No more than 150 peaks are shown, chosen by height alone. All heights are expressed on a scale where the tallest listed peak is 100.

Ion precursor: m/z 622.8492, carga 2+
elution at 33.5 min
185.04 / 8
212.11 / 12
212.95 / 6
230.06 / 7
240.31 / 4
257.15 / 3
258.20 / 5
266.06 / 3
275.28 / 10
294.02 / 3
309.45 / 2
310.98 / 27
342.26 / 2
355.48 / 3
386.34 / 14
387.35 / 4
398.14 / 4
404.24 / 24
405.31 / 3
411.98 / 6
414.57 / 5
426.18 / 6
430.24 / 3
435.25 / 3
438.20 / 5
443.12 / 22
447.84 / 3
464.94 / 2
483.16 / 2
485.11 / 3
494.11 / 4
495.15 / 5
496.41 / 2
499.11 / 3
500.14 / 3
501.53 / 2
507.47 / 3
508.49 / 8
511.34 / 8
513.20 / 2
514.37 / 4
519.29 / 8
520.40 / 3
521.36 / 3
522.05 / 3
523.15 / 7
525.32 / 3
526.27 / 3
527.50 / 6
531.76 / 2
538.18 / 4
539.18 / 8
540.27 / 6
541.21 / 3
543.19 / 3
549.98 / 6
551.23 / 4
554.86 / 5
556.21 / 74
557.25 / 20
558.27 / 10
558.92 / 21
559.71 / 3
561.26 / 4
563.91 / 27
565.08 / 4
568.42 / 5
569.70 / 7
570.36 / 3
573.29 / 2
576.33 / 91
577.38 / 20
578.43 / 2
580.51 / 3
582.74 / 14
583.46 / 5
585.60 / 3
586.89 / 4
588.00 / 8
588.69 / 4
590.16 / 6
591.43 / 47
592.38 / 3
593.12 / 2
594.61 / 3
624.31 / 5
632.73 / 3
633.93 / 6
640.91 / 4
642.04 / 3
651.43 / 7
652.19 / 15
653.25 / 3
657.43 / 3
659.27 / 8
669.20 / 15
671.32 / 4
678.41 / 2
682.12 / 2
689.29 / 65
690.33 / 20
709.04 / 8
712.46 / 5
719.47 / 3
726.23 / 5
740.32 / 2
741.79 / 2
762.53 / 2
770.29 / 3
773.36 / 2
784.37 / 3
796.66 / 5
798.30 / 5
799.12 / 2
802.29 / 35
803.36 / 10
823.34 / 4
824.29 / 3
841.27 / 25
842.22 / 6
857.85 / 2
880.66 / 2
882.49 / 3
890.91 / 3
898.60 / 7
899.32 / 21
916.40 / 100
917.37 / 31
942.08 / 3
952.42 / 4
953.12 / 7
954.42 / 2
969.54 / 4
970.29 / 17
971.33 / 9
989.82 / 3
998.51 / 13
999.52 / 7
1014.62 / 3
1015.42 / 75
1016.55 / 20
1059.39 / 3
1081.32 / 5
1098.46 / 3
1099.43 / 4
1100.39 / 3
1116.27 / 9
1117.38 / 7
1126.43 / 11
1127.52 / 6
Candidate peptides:
#1 (cam)-ATVNLLGDEKK: medium
Measured neutral mass: 1243.684 Da
Marked peaks: y2+ 275.28, y3+ 404.24, y4+ 519.29, y5+ 576.33, y6+ 689.29, y7+ 802.29, y8+ 916.40, y9+ 1015.42, y10+ 1116.27, y10++ 558.92, b2+ 230.06, b4+ 443.12, b5+ 556.21, b6+ 669.20, b7+ 726.23, b8+ 841.27, b9+ 970.29, y8-NH3+ 899.32, y9-NH3+ 998.51, b2-H2O+ 212.11, b3-H2O+ 310.98, b4-NH3+ 426.18, b5-H2O+ 538.18, b6-NH3+ 652.19, b8-H2O+ 823.34, y3+ M+1 405.31, y4+ M+1 520.40, b5+ M+1 557.25, y5+ M+1 577.38, b6-NH3+ M+1 653.25, y6+ M+1 690.33, y7+ M+1 803.36, b8+ M+1 842.22, y8+ M+1 917.37, b9+ M+1 971.33, y9-NH3+ M+1 999.52, y9+ M+1 1016.55, y10+ M+1 1117.38

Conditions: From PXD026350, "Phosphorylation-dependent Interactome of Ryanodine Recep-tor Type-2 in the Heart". Species: Mus musculus. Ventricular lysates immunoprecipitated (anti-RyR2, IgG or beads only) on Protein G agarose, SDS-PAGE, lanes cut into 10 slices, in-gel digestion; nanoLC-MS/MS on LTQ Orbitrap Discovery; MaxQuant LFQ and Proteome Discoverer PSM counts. Recorded for this sample: material: heart ventricle lysate. Digestion protease: trypsin. These are CID spectra acquired on LTQ Orbitrap Discovery. Low-resolution MS/MS; allow 0.5 m/z on fragment masses.